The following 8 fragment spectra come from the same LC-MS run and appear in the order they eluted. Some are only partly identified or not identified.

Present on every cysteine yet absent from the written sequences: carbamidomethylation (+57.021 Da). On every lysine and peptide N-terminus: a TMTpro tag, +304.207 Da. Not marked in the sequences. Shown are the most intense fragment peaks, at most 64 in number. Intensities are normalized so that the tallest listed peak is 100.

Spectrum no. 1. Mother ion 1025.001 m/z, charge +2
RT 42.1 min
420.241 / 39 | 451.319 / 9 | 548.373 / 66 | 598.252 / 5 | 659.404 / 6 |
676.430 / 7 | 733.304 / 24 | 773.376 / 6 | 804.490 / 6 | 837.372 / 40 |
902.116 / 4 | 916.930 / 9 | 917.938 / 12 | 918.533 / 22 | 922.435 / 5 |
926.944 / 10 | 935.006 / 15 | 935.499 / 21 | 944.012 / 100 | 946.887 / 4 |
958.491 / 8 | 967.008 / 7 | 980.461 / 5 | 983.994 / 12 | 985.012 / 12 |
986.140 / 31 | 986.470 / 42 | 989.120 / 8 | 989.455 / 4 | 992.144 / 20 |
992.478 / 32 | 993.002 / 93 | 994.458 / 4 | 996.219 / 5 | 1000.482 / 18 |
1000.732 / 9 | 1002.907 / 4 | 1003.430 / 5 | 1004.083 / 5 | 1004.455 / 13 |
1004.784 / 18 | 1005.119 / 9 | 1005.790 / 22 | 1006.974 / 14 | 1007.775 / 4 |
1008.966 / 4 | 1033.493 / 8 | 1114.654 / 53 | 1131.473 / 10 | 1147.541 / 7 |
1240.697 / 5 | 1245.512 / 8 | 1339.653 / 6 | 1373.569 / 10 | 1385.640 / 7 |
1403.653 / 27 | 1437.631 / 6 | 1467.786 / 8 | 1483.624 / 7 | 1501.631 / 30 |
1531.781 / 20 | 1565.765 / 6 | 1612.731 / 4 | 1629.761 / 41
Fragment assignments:
m/z 451.319: y1+ +K
m/z 548.373: y2+ +P
m/z 676.430: y3+ +Q
m/z 804.490: y4+ +Q
m/z 918.533: y5+ +N
m/z 1114.654: y7+ +PV
m/z 1629.761: y12+
m/z 420.241: b1+ +N[Deamidated]
m/z 1131.473: b8+
m/z 1245.512: b9+ +N
m/z 1373.569: b10+ +Q
m/z 1501.631: b11+ +Q
m/z 659.404: y3-NH3+
m/z 1240.697: y9-H2O+
m/z 1531.781: y12-H3PO4+
m/z 1565.765: y12-CH4SO+
m/z 1612.731: y12-NH3+
m/z 837.372: b6-H3PO4+
m/z 1033.493: b8-H3PO4+
m/z 1147.541: b9-H3PO4+
m/z 1403.653: b11-H3PO4+
m/z 1437.631: b11-CH4SO+
m/z 1483.624: b11-H2O+
m/z 993.002: prec-CH4SO++
Top hit: N[Deamidated]GS[Phospho]M[Oxidation]GSPVNQQPK
Assignment confidence: 0.75
Other contenders: another sequence or form [0.25]

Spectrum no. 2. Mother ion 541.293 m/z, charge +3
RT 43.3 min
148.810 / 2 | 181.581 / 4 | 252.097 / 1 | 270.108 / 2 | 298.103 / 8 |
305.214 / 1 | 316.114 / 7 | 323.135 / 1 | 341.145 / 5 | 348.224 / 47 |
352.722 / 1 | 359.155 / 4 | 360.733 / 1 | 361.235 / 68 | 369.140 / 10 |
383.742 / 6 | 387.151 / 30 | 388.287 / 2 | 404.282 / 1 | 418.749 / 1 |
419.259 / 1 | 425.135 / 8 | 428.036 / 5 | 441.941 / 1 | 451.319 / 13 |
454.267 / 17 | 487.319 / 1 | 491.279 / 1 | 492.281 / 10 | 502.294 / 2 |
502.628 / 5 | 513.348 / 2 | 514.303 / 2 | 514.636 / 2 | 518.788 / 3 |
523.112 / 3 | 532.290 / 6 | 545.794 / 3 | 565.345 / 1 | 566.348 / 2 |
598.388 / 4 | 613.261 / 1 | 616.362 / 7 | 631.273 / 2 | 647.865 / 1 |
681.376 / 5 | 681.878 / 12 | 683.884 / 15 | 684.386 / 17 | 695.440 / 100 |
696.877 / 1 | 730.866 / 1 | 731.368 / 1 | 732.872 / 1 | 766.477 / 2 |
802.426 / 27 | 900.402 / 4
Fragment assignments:
m/z 451.319: y1+ +K
m/z 361.235: y3++ +NR
m/z 418.749: y4++ +D
m/z 454.267: y5++ +A
m/z 518.788: y6++ +E
m/z 900.402: b5+
m/z 352.722: y3-NH3++
m/z 487.319: b2-H3PO4+
m/z 616.362: b3-H3PO4+
m/z 802.426: b5-H3PO4+
m/z 298.103: internal EAD-H2O
m/z 316.114: internal EAD
m/z 305.214: intact tag
Top hit: LS[Phospho]EADNRK at M+1
Assignment confidence: 0.99
Taxon: Mus musculus
Residues the ladder does not order: L1-S2, N6-R7

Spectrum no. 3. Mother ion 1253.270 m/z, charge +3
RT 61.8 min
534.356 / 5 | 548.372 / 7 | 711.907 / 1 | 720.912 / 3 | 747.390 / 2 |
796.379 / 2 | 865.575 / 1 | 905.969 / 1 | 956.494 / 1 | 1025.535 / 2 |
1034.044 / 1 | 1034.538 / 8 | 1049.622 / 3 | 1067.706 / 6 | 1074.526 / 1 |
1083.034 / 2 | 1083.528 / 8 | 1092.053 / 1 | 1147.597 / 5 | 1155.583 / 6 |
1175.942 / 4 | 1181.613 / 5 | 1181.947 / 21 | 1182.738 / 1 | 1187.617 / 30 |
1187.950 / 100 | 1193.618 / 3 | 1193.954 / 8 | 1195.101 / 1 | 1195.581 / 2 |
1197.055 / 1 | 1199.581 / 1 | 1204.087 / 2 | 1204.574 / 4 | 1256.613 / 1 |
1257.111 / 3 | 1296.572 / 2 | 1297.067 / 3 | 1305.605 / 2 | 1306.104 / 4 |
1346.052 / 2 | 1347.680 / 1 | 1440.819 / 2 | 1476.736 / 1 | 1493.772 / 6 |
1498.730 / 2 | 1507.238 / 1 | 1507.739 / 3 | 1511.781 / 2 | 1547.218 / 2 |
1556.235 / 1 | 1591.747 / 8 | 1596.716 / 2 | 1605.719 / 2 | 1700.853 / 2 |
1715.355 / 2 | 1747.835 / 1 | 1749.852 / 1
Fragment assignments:
m/z 548.372: y2+ +PK
m/z 1067.706: y4+ +SK
m/z 534.356: y4++
m/z 1182.738: y5+ +D
m/z 1440.819: y7+ +EE
m/z 720.912: y7++
m/z 1083.528: y14++
m/z 1305.605: y18++
m/z 865.575: b2+ +QK
m/z 1147.597: b4+ +S[Phospho]D
m/z 1347.680: b6+ +AE
m/z 1591.747: b8+ +ED
m/z 796.379: b8++
m/z 1747.835: b10+ +GV
m/z 711.907: y7-H2O++
m/z 905.969: y11-H3PO4++
m/z 956.494: y12-H3PO4++
m/z 1034.538: y14-H3PO4++
m/z 1074.526: y14-H2O++
m/z 1092.053: y15-H3PO4++
m/z 1197.055: y16-NH3++
m/z 1256.613: y18-H3PO4++
m/z 1049.622: b4-H3PO4+
m/z 1493.772: b8-H3PO4+
m/z 747.390: b8-H3PO4++
m/z 1556.235: b20-H3PO4++
m/z 1257.111: y18-H3PO4++ isotope
m/z 1306.104: y18++ isotope
Top hit: QKS[Phospho]DAEEDGVTGS[Phospho]Q[Deamidated]DEEDSKPK at M+1
Assignment confidence: 0.90
Taxon: Mus musculus
Residues the ladder does not order: Q1-K2, S3-D4, A5-E6, E7-D8, G9-V10, T11-D15, S19-K20, P21-K22

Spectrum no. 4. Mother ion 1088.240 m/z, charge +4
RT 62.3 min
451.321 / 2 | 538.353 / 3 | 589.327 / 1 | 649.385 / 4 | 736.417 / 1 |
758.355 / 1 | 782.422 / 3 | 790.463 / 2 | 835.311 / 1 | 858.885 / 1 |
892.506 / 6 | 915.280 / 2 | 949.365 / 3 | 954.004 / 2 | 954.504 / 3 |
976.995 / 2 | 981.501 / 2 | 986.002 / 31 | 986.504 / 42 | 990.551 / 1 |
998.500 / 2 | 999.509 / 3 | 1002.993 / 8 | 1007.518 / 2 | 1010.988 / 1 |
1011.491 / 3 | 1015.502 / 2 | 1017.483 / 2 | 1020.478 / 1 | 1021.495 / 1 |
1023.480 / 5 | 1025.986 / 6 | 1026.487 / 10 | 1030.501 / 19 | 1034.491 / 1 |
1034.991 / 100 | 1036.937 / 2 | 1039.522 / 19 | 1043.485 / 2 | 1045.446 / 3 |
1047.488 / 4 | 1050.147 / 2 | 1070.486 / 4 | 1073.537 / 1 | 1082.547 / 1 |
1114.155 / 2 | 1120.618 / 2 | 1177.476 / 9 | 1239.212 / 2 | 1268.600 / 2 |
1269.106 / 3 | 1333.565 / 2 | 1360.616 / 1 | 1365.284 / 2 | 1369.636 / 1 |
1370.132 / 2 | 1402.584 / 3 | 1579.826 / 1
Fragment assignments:
m/z 451.321: y1+ +K
m/z 538.353: y2+ +S
m/z 782.422: y4+ +ED
m/z 1011.491: y6+ +ND
m/z 790.463: b5+
m/z 1268.600: b22++
m/z 1369.636: b24++ +SD
m/z 1073.537: b18-NH3++
m/z 1269.106: b22++ isotope
m/z 1370.132: b24++ isotope
Top hit: SSTPLPTVSSSAENTRQN[Deamidated]GSNDSDRY[Phospho]SDNDEDSK
Assignment confidence: 0.25
Other contenders: SSTPLPTVSSSAENTRQNGSNDS[Phospho]DRYSDNDEDSK at M+1 [0.10]; SSTPLPTVSSSAENTRQNGSNDSDRYS[Phospho]DNDEDSK at M+1 [0.10]; SSTPLPTVSSSAEN[Deamidated]TRQNGSNDSDRY[Phospho]SDNDEDSK [0.05]; another sequence or form [0.50]

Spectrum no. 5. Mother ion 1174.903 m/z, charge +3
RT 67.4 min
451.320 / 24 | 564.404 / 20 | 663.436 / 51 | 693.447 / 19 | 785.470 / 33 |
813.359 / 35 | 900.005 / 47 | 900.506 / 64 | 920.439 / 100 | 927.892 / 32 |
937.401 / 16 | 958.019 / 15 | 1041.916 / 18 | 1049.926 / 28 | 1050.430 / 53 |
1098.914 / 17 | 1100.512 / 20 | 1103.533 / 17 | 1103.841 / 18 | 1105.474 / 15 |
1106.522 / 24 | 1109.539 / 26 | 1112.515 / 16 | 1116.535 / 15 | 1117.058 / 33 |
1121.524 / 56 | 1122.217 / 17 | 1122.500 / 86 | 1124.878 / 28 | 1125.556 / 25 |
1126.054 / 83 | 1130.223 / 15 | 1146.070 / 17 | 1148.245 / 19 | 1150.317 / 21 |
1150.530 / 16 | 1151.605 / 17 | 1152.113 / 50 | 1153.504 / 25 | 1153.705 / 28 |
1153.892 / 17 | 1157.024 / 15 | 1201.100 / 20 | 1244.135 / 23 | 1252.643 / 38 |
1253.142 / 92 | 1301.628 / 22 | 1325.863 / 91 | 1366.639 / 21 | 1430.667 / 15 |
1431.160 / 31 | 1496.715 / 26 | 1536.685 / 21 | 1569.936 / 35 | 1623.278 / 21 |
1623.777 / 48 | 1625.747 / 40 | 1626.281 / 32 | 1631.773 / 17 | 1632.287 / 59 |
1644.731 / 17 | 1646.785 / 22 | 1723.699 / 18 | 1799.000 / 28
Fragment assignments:
m/z 451.320: y1+ +K
m/z 564.404: y2+ +L
m/z 693.447: y3+ +E
m/z 1325.863: y6+ +SKI
m/z 663.436: y6++
m/z 1569.936: y8+ +ED
m/z 785.470: y8++
m/z 1799.000: y10+ +ND
m/z 900.005: y10++
m/z 1301.628: y16++
m/z 920.439: b6+
m/z 1122.500: b8+ +SD
m/z 1723.699: b12+
m/z 1098.914: b16++
m/z 1151.605: y14-H3PO4++
m/z 1252.643: y16-H3PO4++
m/z 1105.474: b8-NH3+
m/z 813.359: b12-H3PO4++
m/z 927.892: b14-H3PO4++
m/z 1049.926: b16-H3PO4++
m/z 1430.667: b20-H3PO4++
m/z 900.506: y10++ isotope
m/z 1050.430: b16-H3PO4++ isotope
m/z 1152.113: y14-H3PO4++ isotope
m/z 1253.142: y16-H3PO4++ isotope
m/z 1431.160: b20-H3PO4++ isotope
Top hit: QNGSNDSDRYS[Phospho]DNDEDSKIELK at M+1
Assignment confidence: 0.90
Taxon: Mus musculus
Residues the ladder does not order: Q1-D6, S7-D8, R9-D12, N13-D14, E15-D16, S17-I19

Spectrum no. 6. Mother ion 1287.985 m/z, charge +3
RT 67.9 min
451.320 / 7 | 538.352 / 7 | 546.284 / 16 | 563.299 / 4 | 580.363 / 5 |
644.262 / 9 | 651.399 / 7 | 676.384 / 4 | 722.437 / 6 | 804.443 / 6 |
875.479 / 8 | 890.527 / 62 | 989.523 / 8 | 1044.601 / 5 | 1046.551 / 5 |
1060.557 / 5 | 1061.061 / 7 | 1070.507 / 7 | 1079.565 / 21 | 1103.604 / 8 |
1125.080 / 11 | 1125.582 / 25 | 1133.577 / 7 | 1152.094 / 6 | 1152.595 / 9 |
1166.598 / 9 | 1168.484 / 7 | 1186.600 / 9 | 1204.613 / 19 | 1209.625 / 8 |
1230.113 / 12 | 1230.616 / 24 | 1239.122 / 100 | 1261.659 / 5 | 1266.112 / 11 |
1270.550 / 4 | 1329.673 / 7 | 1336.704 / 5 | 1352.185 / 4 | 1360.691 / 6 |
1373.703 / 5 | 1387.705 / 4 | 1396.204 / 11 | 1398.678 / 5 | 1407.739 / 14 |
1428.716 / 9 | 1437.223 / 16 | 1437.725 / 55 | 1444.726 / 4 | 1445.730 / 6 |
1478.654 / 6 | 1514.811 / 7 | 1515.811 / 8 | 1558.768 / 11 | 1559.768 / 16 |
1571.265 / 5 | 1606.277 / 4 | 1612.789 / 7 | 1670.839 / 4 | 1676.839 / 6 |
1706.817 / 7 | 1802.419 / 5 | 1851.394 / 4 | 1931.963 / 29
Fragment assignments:
m/z 451.320: y1+ +K
m/z 580.363: y2+ +E
m/z 651.399: y3+ +A
m/z 722.437: y4+ +A
m/z 890.527: y6+ +PA
m/z 1612.789: y14+
m/z 1152.094: y17++ +KEE
m/z 563.299: b2+ +EE
m/z 676.384: b3+ +L
m/z 804.443: b4+ +Q
m/z 875.479: b5+ +A
m/z 989.523: b6+ +N
m/z 1046.551: b7+ +G
m/z 1133.577: b8+ +S
m/z 1204.613: b9+ +A
m/z 1558.768: b13+
m/z 1060.557: b15++ +KE
m/z 1125.080: b16++ +E
m/z 1044.601: y8-H3PO4+
m/z 1514.811: y14-H3PO4+
m/z 1186.600: b9-H2O+
m/z 1437.223: b24-H3PO4++
m/z 1061.061: b15++ isotope
m/z 1125.582: b16++ isotope
m/z 1152.595: y17++ isotope
m/z 1437.725: b24-H3PO4++ isotope
m/z 1515.811: y14-H3PO4+ isotope
m/z 1559.768: b13+ isotope
Top hit: EELQANGSAPAADKEEPASGSAAT[Phospho]PAAAEK at M+1
Assignment confidence: 0.75
Other contenders: EELQANGSAPAADKEEPASGS[Phospho]AATPAAAEK at M+1 [0.10]; EELQANGSAPAADKEEPAS[Phospho]GSAATPAAAEK at M+1 [0.10]
Taxon: Mus musculus

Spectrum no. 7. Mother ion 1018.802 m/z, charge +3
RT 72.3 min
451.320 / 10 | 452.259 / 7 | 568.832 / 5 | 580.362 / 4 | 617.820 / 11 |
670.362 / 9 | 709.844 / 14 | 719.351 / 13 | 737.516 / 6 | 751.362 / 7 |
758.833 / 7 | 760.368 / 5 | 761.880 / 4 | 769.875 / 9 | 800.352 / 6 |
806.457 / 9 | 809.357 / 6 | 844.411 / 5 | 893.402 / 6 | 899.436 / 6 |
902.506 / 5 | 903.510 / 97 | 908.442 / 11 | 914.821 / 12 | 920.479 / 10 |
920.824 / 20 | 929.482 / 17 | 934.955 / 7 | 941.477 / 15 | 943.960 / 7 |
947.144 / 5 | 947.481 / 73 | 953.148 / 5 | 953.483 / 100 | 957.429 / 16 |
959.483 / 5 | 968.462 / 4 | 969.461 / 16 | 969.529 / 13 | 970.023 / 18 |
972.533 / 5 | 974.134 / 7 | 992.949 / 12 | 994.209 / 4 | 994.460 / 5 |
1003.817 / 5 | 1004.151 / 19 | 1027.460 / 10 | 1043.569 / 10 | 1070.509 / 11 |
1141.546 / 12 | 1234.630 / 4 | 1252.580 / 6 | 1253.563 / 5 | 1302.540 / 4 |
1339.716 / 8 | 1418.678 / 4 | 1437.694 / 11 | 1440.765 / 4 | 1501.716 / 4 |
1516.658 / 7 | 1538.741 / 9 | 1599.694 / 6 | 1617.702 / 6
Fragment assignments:
m/z 451.320: y1+ +K
m/z 580.362: y2+ +E
m/z 806.457: y4+ +PE
m/z 903.510: y5+ +P
m/z 452.259: y5++
m/z 1070.509: y6+ +S[Phospho]
m/z 1141.546: y7+ +A
m/z 1437.694: y10+ +PAQ
m/z 719.351: y10++
m/z 1538.741: y11+ +T
m/z 769.875: y11++
m/z 737.516: b1+ +K
m/z 1234.630: b5+
m/z 617.820: b5++
m/z 1516.658: b7+ +S[Phospho]D
m/z 758.833: b7++
m/z 1617.702: b8+ +T
m/z 809.357: b8++
m/z 893.402: b10++ +PA
m/z 957.429: b11++ +Q
m/z 992.949: b12++ +A
m/z 1302.540: b17++
m/z 972.533: y6-H3PO4+
m/z 1043.569: y7-H3PO4+
m/z 1252.580: y8-NH3+
m/z 1339.716: y10-H3PO4+
m/z 670.362: y10-H3PO4++
m/z 1440.765: y11-H3PO4+
m/z 568.832: b5-H3PO4++
m/z 1418.678: b7-H3PO4+
m/z 709.844: b7-H3PO4++
m/z 1599.694: b8-H2O+
m/z 760.368: b8-H3PO4++
m/z 800.352: b8-H2O++
m/z 844.411: b10-H3PO4++
m/z 908.442: b11-H3PO4++
m/z 943.960: b12-H3PO4++
m/z 1027.460: b13-H3PO4++
m/z 1253.563: b17-H3PO4++
Top hit: KSS[Phospho]QDS[Phospho]DTPAQAS[Phospho]PPEEK
Assignment confidence: 0.55
Other contenders: KS[Phospho]SQDS[Phospho]DTPAQAS[Phospho]PPEEK [0.40]
Taxon: Mus musculus

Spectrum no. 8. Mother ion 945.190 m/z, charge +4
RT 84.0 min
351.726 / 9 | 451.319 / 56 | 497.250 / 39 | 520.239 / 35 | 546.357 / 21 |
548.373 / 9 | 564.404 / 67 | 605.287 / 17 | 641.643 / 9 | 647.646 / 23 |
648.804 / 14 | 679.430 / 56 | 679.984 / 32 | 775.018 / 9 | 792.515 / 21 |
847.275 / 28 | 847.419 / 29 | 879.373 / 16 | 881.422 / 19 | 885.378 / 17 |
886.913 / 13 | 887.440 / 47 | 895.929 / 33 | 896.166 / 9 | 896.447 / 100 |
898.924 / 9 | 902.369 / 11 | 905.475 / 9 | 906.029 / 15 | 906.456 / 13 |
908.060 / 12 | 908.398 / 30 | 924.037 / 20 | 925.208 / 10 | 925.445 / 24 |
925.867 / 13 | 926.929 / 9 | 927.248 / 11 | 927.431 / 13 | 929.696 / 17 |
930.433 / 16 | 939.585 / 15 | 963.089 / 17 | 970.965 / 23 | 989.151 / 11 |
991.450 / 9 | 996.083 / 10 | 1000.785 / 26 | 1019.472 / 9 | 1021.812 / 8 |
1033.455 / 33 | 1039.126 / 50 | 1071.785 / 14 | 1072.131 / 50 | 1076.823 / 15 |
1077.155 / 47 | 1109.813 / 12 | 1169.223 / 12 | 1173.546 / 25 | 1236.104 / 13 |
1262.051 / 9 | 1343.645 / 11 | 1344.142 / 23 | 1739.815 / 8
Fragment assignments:
m/z 451.319: y1+ +K
m/z 564.404: y2+ +L
m/z 679.430: y3+ +D
m/z 792.515: y4+ +L
m/z 939.585: y5+ +F
m/z 1739.815: y13+
m/z 497.250: b7++
m/z 605.287: b9++ +SE
m/z 648.804: b10++ +S
m/z 641.643: b16+++
m/z 1019.472: b17++ +N[Deamidated]
m/z 679.984: b17+++
m/z 1071.785: b28+++
m/z 1343.645: y23-H3PO4++
m/z 1344.142: y23-H3PO4++ isotope
Top hit: SSGGREDSESPGTQRSN[Deamidated]S[Phospho]SEASSGDFLDLK at M+1
Assignment confidence: 0.70
Other contenders: SSGGREDSESPGTQ[Deamidated]RSNS[Phospho]SEASSGDFLDLK at M+1 [0.15]; another sequence or form [0.15]
Taxon: Mus musculus

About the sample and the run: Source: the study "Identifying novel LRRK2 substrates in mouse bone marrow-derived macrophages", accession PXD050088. The sample was prepared from Mus musculus. Sample conditions: material: bone marrow-derived macrophages. The protein sample was treated with trypsin for digestion. Instrument used: Orbitrap Eclipse. Fragmentation used: CID.